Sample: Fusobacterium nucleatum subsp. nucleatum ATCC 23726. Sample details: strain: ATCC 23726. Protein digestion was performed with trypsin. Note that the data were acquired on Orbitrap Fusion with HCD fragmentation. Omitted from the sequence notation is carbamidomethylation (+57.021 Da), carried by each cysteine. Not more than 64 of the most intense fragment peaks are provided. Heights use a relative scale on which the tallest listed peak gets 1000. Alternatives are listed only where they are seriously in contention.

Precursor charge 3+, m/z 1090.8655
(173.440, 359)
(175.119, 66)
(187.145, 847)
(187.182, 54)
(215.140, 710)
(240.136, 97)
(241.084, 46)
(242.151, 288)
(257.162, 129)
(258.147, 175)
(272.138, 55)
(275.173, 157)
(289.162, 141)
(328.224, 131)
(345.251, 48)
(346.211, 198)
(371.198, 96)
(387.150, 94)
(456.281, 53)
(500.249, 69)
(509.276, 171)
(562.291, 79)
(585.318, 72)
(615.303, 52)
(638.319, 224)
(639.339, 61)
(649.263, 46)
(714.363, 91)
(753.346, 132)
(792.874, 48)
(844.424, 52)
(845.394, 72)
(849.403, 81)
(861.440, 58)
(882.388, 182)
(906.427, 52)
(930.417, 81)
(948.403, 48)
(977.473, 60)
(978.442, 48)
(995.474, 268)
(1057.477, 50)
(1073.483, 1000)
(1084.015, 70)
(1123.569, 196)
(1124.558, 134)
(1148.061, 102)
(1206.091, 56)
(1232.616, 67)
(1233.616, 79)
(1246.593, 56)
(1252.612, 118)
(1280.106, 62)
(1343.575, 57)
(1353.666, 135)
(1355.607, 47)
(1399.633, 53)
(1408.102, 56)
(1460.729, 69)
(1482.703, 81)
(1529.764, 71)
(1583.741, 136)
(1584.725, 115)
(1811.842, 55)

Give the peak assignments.
275.173 -> y2 +QK; 346.211 -> y3 +A; 509.276 -> y4 +Y; 638.319 -> y5 +E; 753.346 -> y6 +D; 882.388 -> y7 +E; 995.474 -> y8 +L; 1123.569 -> y9 +K; 562.291 -> y9++; 1252.612 -> y10 +E; 1353.666 -> y11 +T; 1482.703 -> y12 +E; 1583.741 -> y13 +T; 1084.015 -> y19++; 1148.061 -> y20++ +K; 215.140 -> b2 +TI; 328.224 -> b3 +I; 456.281 -> b4 +Q; 585.318 -> b5 +E; 714.363 -> b6 +E; 861.440 -> b7 +F; 1232.616 -> b11; 1460.729 -> b13 +LD; 844.424 -> b15++ +NL; 257.162 -> y2-H2O; 258.147 -> y2-NH3; 977.473 -> y8-H2O; 978.442 -> y8-NH3; 1399.633 -> y24-NH3++; 187.145 -> a2; 242.151 -> int. IQ; 387.150 -> int. QEE; 1233.616 -> b11 isotope

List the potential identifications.
  TIIQEEFDKGALDNLTETEKLEDEYAQK (99%)

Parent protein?
Bacterial extracellular solute-binding protein, family 7 (HMPREF0397_0438, D5RB53), residues 267 to 294.